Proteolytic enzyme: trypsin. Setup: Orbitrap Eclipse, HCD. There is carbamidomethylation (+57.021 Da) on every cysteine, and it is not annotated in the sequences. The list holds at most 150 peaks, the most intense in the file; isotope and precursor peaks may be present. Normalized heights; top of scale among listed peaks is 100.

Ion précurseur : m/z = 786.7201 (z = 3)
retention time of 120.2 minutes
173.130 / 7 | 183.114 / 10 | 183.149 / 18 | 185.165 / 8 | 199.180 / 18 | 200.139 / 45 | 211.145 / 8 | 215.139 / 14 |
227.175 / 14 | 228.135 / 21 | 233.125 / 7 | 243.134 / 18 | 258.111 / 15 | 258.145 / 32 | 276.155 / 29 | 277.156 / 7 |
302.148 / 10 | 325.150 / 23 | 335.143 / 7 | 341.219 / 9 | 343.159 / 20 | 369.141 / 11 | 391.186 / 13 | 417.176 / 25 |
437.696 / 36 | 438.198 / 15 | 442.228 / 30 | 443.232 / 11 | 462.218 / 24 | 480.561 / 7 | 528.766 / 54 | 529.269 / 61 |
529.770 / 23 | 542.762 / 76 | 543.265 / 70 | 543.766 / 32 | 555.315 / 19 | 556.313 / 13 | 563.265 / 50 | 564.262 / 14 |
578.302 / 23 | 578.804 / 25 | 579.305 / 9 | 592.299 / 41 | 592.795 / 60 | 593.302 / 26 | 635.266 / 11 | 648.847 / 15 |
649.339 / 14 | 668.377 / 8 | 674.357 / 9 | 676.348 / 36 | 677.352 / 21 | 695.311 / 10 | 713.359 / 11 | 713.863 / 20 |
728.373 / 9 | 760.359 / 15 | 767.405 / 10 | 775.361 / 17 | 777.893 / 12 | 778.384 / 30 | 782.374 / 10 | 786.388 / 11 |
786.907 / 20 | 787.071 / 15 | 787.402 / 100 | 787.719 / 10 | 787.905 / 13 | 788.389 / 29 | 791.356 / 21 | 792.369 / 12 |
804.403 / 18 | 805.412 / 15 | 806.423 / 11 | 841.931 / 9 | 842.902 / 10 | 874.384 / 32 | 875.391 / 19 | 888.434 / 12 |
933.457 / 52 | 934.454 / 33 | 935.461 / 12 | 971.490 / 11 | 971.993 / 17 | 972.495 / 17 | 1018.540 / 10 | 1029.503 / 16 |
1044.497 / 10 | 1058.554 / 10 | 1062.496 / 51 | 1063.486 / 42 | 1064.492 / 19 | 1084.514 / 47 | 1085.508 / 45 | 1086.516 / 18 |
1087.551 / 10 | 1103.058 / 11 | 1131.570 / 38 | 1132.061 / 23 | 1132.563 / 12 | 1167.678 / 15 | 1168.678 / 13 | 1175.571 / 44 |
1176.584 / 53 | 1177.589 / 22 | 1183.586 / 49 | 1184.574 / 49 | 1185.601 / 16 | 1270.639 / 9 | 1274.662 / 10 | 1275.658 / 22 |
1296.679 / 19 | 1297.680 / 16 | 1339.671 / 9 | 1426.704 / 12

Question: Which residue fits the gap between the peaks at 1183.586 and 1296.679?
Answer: It works out to 113.093, which fits leucine or isoleucine (L/I) (residue mass 113.084).

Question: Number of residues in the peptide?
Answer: Length: 20 residues.

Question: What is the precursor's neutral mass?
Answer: 2357.138 Da, i.e. (m/z − 1.00728) × 3.

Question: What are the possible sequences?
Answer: PGFDWRDPLVLEEQLTADEK (firm)

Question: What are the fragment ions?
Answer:
258.15  y2-H2O+
276.16  y2+
277.16  y2+ M+1
302.15  b3+
391.19  y3+
417.18  b4+
437.70  b7++
438.20  b7++ M+1
462.22  y4+
542.76  b9++
543.27  b9++ M+1
543.77  b9++ M+2
563.27  y5+
592.30  b10++
648.85  b11++
676.35  y6+
677.35  y6+ M+1
713.36  b12++
777.89  b13++
804.40  y7+
805.41  y7+ M+1
874.38  b7+
875.39  b7+ M+1
933.46  y8+
934.45  y8+ M+1
935.46  y8+ M+2
971.49  y16++
971.99  y16++ M+1
972.50  y16++ M+2
1044.50  y9-H2O+
1062.50  y9+
1084.51  b9+
1085.51  b9+ M+1
1086.52  b9+ M+2
1175.57  y10+
1176.58  y10+ M+1
1177.59  y10+ M+2
1183.59  b10+
1274.66  y11+
1296.68  b11+
1297.68  b11+ M+1

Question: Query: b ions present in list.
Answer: b3, b4, b7, b9, b10, b11, b12 and b13.